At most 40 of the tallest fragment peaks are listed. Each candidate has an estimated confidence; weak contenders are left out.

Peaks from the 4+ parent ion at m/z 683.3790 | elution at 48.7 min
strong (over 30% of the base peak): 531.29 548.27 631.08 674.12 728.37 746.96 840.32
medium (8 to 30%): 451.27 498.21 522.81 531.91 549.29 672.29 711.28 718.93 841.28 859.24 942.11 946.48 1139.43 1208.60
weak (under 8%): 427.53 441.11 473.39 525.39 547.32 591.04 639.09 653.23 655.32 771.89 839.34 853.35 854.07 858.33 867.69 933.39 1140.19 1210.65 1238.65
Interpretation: [TMTpro]-IGYSDPSDVPDK[TMTpro]HYPK[TMTpro]
Reliability: 99%
Chemical formula: C106[13C]21H195N23[15N]6O36; Mass error: +0.8 ppm; Bonds covered: 8 of 15; Protein: Titin (TTN, Q8WZ42); Location: 20597-20612; Species: Homo sapiens; Neutral mass: 2729.487 Da
Labelled peaks: 631.08 y11³⁺; 728.37 b14³⁺; 548.27 y2; 840.32 b5; 531.29 y8³⁺ or y2-NH3; 674.12 b13³⁺; 1139.43 b8; 841.28 b5 isotope; 711.28 y3; 549.29 y2 isotope; 451.27 y1; 946.48 y11²⁺; 942.11 b12²⁺; 1238.65 b9; 854.07 y9²⁺

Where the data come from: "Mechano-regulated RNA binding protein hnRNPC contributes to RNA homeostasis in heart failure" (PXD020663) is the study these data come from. In terms of species, the sample is from Homo sapiens. Peptides were generated by digestion with trypsin. The mass spectrometer used was Orbitrap Fusion Lumos, with CID as the fragmentation method. Expect fragment mass errors of up to 0.5 m/z.